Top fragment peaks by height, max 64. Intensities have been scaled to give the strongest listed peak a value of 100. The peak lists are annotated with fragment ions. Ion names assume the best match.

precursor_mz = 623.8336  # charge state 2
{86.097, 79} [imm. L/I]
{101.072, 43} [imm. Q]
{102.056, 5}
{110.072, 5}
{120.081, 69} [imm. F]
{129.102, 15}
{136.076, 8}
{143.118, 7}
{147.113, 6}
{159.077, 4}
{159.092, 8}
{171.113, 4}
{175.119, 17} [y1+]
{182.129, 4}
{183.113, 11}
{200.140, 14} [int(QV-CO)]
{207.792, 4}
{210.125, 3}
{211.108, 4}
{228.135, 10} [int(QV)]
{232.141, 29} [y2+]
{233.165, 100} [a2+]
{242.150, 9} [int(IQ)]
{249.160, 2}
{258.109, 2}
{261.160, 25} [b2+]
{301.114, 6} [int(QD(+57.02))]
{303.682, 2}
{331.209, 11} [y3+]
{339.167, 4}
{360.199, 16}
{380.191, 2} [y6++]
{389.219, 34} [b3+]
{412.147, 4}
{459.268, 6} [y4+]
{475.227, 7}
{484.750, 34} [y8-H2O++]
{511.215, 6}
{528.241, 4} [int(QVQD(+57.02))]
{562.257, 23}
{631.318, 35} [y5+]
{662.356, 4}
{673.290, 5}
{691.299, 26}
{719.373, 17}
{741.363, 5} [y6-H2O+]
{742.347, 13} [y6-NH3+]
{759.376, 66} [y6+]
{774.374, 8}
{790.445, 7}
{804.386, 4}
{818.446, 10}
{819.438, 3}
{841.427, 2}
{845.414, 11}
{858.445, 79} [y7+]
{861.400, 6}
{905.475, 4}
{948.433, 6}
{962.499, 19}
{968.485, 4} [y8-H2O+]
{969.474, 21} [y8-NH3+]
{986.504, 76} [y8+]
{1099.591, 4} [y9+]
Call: FIQVQD(+57.02)QVGR, probability 0.90
Elemental formula: C54H87N17O17
Precursor error: +4.9 ppm
Backbone bonds with an ion: 9 of 9
Precursor neutral mass: 1245.653 Da
Residues the ladder does not order: none

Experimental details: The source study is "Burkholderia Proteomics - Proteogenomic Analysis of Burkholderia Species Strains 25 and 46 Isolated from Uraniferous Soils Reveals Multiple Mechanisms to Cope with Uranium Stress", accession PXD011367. organism=Burkholderia sp. H5.7(2011). The digest was prepared with trypsin. Spectra from Q Exactive.